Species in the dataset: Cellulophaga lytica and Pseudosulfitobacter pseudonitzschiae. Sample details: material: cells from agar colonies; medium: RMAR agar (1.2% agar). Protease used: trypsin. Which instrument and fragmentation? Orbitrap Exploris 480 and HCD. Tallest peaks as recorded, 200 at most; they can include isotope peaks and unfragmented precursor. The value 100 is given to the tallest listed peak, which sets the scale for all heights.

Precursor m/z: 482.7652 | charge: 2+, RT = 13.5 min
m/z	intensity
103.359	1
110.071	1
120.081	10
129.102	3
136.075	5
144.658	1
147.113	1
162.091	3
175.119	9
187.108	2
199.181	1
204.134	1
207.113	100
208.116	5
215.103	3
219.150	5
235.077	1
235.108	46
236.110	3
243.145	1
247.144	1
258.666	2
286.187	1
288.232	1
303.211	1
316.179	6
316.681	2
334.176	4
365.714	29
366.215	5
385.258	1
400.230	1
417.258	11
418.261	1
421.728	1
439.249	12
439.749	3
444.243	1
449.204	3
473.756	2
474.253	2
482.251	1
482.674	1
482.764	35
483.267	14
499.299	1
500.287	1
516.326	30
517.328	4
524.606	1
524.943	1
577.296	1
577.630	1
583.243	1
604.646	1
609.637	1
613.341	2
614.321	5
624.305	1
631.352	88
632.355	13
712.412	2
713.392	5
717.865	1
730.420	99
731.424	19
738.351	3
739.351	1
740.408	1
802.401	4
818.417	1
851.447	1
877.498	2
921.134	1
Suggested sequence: SFVDVNKR (99%)
Mods: none
Theoretical neutral mass: 963.5138 Da
Precursor mass error: +2.1 ppm
Explained intensity: 92%
Bonds covered: 7 of 7
Protein: Citrate synthase (Celly_2176, F0RF22)
Location: 420-427
Fragment ions: 175.119 is y1; 303.211 is y2; 417.258 is y3; 516.326 is y4; 258.666 is y4++; 631.352 is y5; 316.179 is y5++; 730.420 is y6; 365.714 is y6++; 439.249 is y7++; 235.108 is b2; 334.176 is b3; 449.204 is b4; 286.187 is y2-NH3; 400.230 is y3-NH3; 499.299 is y4-NH3; 613.341 is y5-H2O; 614.321 is y5-NH3; 712.412 is y6-H2O; 713.392 is y6-NH3; 207.113 is a2; 473.756 is precursor-H2O++; 474.253 is precursor-NH3++; 482.764 is precursor++; 187.108 is internal VD-CO; 215.103 is internal VD; 219.150 is internal FV-CO; 243.145 is internal NK; 247.144 is internal FV; 120.081 is F immonium; 208.116 is a2 isotope; 236.110 is b2 isotope; 316.681 is y5++ isotope; 366.215 is y6++ isotope; 418.261 is y3 isotope; 439.749 is y7++ isotope; 483.267 is precursor++ isotope; 517.328 is y4 isotope; 632.355 is y5 isotope; 731.424 is y6 isotope